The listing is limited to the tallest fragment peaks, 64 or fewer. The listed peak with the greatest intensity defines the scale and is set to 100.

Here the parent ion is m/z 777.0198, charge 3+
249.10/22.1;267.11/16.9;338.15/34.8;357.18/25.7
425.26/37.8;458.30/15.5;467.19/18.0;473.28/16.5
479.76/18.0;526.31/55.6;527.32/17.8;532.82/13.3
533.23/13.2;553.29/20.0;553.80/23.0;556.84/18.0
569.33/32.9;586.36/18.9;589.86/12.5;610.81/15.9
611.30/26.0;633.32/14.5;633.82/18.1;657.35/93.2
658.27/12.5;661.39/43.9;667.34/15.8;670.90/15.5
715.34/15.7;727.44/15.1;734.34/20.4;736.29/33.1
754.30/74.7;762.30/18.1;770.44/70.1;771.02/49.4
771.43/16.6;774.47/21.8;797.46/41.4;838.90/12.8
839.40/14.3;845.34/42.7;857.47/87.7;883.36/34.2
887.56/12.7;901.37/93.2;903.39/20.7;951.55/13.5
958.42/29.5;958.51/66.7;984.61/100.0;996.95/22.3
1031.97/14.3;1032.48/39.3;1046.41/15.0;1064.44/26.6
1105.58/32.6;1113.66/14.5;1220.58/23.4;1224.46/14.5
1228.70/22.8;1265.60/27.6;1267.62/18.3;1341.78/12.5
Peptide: EHAEADTFYC(cam)FTSLMTHLR
Reliability: 99%
Other possibilities: none found
PTMs: carbamidomethylation on C10
Formula: C102H149N27O32S2
Calculated mass: 2328.0303 Da
Precursor error: +3.1 ppm
Share of listed intensity explained: 55%
Bonds covered: 14 of 18
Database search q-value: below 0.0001
Order not shown by the fragments: E1-H2, A5-D6, H17-R19
Peak annotations: b2-18 (249.10) | b2 (267.11) | b3 (338.15) | y3 (425.26) | b4 (467.19) | y8^2 (479.76) | y4 (526.31) | y9^2 (553.29) | y9^2 iso1 (553.80) | y10^2 (633.32) | y10^2 iso1 (633.82) | y5 (657.35) | b7-18 (736.29) | b7 (754.30) | y6 (770.44) | prec-18^3 (771.02) | y13^2 (838.90) | y13^2 iso1 (839.40) | y7 (857.47) | b8-18 (883.36) | b8 (901.37) | y8 (958.51) | y17^2 (1031.97) | b9-18 (1046.41) | b9 (1064.44) | y9 (1105.58) | b10 (1224.46) | y10 (1265.60)

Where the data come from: Sample species: Adineta vaga. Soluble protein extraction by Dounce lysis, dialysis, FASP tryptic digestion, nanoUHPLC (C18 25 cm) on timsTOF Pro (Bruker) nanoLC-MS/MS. Conditions of this sample: material: whole animal soluble protein extract. The protease here was trypsin. MS/MS acquired on timsTOF Pro.